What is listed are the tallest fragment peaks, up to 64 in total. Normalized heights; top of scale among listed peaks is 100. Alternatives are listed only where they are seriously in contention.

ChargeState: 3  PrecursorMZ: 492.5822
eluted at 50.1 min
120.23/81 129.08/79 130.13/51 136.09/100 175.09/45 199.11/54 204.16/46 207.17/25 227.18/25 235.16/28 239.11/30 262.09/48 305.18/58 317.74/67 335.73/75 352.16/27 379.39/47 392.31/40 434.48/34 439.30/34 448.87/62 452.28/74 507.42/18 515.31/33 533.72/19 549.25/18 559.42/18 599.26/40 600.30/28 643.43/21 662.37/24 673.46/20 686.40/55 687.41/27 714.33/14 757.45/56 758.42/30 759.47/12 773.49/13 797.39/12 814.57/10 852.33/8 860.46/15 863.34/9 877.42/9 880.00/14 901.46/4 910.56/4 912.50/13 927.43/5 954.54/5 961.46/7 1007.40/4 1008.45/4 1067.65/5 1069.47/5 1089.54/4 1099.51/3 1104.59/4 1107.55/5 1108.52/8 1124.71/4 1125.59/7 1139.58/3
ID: LTHYFQSFFTGK (prob. 99%)
Modifications: none; Elemental formula: C72H98N16O18; Monoisotopic mass: 1474.7245 Da; Protein match: Kinesin-like protein KIF20B (Kif20b, Q80WE4); Residues: 434-445; Protein's organism: Mus musculus; Order not shown by the fragments: L1-H3, G11-K12
Assignments: 136.09: imm(Y), 120.23: imm(F), 129.08: y1-H2O+, 452.28: y4+, 305.18: y3+, 686.40: y6+, 204.16: y2+, 599.26: y5+, 439.30: b7++, 515.31: b4+, 687.41: y6+ isotope, 352.16: b3+, 662.37: b5+, 860.46: b7-NH3+, 797.39: y7-NH3+, 814.57: y7+, 877.42: b7+, 961.46: y8+, 1107.55: y9-NH3+, 1007.40: b8-NH3+, 1124.71: y9+

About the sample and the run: The sample comes from Mus musculus. enzyme=trypsin. Acquired on Orbitrap Fusion with HCD. Expect fragment mass errors of up to 0.5 m/z.